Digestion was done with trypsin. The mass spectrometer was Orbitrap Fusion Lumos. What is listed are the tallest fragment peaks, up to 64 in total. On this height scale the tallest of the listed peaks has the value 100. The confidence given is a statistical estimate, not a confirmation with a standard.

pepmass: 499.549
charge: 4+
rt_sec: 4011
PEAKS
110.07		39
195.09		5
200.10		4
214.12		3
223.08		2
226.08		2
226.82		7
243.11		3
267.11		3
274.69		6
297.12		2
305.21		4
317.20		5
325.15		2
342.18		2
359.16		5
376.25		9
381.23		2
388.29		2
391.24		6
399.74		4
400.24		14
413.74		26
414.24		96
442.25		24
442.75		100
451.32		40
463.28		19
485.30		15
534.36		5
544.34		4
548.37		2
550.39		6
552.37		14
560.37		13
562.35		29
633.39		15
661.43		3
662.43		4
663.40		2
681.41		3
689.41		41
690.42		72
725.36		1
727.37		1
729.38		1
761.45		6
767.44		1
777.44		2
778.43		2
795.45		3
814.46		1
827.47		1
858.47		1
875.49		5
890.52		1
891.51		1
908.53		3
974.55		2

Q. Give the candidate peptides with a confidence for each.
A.
1) [TMTpro]-ASVAQNVILNETK[TMTpro] 99%

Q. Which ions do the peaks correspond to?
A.
305.21,cleaved tag
342.18,QNV internal
376.25,b1
451.32,y1
463.28,b2
534.36,a3
544.34,b3-H2O
552.37,y2
562.35,b3
633.39,b4
663.40,y3-H2O
681.41,y3
761.45,b5
777.44,y4-H2O
778.43,y4-NH3
795.45,y4
858.47,b6-NH3
875.49,b6
890.52,y5-H2O
891.51,y5-NH3
908.53,y5
974.55,b7

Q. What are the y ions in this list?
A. y1, y2, y3, y4 and y5.

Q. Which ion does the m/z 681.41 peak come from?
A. The signal at m/z 681.41 corresponds to y3, namely the last 3 residues (ETK), charge 1+.